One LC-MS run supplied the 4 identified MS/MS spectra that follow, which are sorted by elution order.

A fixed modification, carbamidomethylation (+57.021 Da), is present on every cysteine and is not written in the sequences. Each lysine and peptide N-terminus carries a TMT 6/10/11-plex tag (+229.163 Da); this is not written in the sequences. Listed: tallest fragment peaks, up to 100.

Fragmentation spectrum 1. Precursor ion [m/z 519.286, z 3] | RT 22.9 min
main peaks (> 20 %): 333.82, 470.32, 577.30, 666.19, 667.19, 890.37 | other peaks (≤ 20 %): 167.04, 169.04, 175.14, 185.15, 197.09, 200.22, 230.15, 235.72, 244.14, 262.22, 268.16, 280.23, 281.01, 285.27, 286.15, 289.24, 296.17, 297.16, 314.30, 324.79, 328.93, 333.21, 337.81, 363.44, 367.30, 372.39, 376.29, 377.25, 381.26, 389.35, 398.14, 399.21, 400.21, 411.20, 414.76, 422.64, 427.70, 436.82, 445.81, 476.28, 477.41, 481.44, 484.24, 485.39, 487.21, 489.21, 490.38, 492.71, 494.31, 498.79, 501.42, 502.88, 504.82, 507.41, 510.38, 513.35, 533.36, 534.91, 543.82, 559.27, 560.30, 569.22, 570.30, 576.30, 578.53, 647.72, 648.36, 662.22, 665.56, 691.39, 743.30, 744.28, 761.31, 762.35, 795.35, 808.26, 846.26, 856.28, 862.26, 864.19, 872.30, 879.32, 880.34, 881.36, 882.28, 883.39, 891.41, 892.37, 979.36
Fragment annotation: 333.82 -> y6++, 666.19 -> y6, 577.30 -> b3, 890.37 -> b6, 470.32 -> y4, 667.19 -> y6 isotope, 490.38 -> y9++, 569.22 -> y5, 399.21 -> y3, 436.82 -> b6-H2O++, 389.35 -> y7-H2O++, 891.41 -> b6 isotope, 761.31 -> b5, 559.27 -> b3-H2O, 743.30 -> b5-H2O, 494.31 -> b7++, 476.28 -> b2, 513.35 -> prec-H2O+++, 795.35 -> y7, 262.22 -> y2, 882.28 -> y8, 762.35 -> b5 isotope, 744.28 -> b5-H2O isotope, 560.30 -> b3-H2O isotope, 543.82 -> b8++, 445.81 -> b6++, 400.21 -> y3 isotope, 883.39 -> y8 isotope, 477.41 -> b2 isotope
Match: FVTPSEPVAHSR
Probability: 99%
Modified residues: only the fixed ones
Backbone bonds with an ion: 9 of 11
Neutral mass: 1554.836 Da
Stretches of unproven order: F1-V2, S11-R12

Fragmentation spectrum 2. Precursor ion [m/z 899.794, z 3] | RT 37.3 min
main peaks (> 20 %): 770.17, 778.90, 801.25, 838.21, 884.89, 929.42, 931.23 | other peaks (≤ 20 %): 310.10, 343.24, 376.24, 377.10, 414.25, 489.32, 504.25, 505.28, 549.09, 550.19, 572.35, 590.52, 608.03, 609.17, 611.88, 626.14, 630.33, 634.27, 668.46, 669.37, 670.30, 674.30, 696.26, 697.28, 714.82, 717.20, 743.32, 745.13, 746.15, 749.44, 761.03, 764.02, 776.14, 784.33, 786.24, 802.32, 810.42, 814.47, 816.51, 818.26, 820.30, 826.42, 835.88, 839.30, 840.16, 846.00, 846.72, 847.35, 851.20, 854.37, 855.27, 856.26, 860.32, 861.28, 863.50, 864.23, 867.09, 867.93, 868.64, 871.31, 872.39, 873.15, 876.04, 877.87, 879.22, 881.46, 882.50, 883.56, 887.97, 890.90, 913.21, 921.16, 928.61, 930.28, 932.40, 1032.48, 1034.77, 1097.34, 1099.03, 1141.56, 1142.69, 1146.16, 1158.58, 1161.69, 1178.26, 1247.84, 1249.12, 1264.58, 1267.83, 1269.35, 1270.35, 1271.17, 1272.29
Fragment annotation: 884.89 -> y13++, 929.42 -> b7, 778.90 -> y11++, 770.17 -> y11-H2O++ or y11-NH3++, 1141.56 -> b9, 930.28 -> b7 isotope, 376.24 -> y1, 743.32 -> b5, 814.47 -> b6, 630.33 -> b4, 714.82 -> y10++, 505.28 -> y2, 634.27 -> y3, 414.25 -> b2, 343.24 -> b1, 826.42 -> b13++, 377.10 -> y1 isotope
Match: LASELADPDQPREDPAEEEK
Probability: 99%
Modified residues: only the fixed ones
Backbone bonds with an ion: 12 of 19
Neutral mass: 2696.360 Da
Stretches of unproven order: S3-E4, P8-D9, P11-E13, D14-E17

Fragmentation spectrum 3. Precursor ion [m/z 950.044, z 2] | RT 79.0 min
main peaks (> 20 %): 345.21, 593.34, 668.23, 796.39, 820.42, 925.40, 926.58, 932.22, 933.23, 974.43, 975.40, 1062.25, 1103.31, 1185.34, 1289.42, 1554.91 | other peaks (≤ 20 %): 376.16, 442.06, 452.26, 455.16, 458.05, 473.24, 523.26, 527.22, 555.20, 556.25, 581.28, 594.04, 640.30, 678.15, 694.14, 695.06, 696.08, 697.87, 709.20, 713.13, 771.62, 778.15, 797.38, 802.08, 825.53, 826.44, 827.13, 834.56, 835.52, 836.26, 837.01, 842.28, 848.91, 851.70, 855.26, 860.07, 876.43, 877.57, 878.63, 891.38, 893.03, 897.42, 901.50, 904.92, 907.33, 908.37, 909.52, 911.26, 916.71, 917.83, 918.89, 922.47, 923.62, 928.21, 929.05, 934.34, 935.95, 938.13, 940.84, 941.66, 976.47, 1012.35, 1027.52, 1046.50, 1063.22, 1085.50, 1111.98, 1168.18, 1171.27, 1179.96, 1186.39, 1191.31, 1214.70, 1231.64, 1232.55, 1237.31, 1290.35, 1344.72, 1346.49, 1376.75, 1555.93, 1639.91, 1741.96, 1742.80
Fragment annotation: 974.43 -> y6, 925.40 -> b6, 975.40 -> y6 isotope, 1554.91 -> y11, 926.58 -> b6 isotope, 668.23 -> b4, 796.39 -> b5, 345.21 -> b1, 1103.31 -> y7, 555.20 -> b3, 877.57 -> y5, 376.16 -> y1, 1344.72 -> y9, 523.26 -> y2, 1085.50 -> y7-H2O, 1555.93 -> y11 isotope, 527.22 -> a3, 709.20 -> y3, 940.84 -> prec-H2O++, 640.30 -> a4, 797.38 -> b5 isotope, 1231.64 -> y8, 908.37 -> b6-NH3, 1376.75 -> b10, 556.25 -> b3 isotope, 907.33 -> b6-H2O, 442.06 -> b2
Match: DPLLQEPPAWFK
Probability: 99%
Modified residues: only the fixed ones
Backbone bonds with an ion: 10 of 11
Neutral mass: 1898.073 Da
Stretches of unproven order: P8-A9

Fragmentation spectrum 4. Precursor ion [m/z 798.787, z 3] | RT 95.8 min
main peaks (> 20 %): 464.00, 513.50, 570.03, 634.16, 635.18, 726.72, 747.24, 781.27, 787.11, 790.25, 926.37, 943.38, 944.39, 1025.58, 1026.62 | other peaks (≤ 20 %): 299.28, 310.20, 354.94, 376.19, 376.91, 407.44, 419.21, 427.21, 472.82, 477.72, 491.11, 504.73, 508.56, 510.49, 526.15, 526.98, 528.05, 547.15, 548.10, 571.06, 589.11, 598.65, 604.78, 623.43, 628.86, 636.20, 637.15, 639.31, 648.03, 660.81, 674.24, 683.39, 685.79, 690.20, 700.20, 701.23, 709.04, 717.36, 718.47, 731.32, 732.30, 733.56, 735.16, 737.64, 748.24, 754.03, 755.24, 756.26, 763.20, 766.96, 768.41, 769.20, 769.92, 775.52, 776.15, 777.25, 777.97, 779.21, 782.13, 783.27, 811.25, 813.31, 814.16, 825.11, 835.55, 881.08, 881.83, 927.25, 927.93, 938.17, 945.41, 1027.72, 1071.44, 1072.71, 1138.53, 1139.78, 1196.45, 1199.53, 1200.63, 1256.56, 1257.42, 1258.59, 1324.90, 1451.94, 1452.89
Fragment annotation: 943.38 -> y8, 726.72 -> b11++, 634.16 -> y5, 513.50 -> b7++, 1025.58 -> b7, 570.03 -> b8++, 635.18 -> y5 isotope, 926.37 -> b6, 1026.62 -> b7 isotope, 747.24 -> y6, 1138.53 -> b8, 813.31 -> b5, 1071.44 -> y9, 700.20 -> b4, 927.25 -> b6 isotope, 748.24 -> y6 isotope, 598.65 -> b9++, 881.08 -> b14++, 685.79 -> y12++, 1199.53 -> y10, 419.21 -> y3, 1451.94 -> b11, 701.23 -> b4 isotope, 547.15 -> y4, 814.16 -> b5 isotope, 628.86 -> y11++, 1256.56 -> y11, 1200.63 -> y10 isotope
Match: EELVLLVLGQQPVISQEDR
Probability: 99%
Modified residues: only the fixed ones
Backbone bonds with an ion: 12 of 18
Neutral mass: 2393.339 Da
Stretches of unproven order: E1-V4, P12-V13, E17-R19

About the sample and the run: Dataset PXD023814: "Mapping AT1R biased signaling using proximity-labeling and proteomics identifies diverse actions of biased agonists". Organism of origin: Homo sapiens. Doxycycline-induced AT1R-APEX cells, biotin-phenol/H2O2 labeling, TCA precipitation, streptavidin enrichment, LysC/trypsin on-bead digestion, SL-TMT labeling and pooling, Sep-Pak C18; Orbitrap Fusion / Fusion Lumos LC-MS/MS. Experimental condition: material: cells (streptavidin-enriched proximity-labeled proteins); genotype: doxycycline-inducible AT1R-APEX overexpression; extract: biotin-streptavidin enrichment; method: TMT multiplexed labeling, Orbitrap. Digestion was done with trypsin. These are CID spectra. Fragment tolerance: 0.5 m/z.